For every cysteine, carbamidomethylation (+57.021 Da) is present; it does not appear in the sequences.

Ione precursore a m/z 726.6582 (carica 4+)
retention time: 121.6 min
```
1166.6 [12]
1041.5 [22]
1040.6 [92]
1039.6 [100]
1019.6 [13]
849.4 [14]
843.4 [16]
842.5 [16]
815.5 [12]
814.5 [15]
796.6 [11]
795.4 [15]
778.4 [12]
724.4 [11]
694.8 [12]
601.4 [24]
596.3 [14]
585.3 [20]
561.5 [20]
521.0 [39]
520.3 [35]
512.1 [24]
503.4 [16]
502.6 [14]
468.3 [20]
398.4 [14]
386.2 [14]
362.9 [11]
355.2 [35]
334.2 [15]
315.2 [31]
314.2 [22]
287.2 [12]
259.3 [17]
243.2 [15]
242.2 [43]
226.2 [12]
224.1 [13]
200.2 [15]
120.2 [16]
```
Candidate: no confident match

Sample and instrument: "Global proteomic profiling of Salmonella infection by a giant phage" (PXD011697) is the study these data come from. organism=Salmonella phage SPN3US. Experimental condition: material: cells; medium: M9CA medium with glucose. The enzyme used for digestion was trypsin. These spectra were measured on Orbitrap Fusion Lumos. Fragment masses are of low resolution, good to about 0.5 m/z.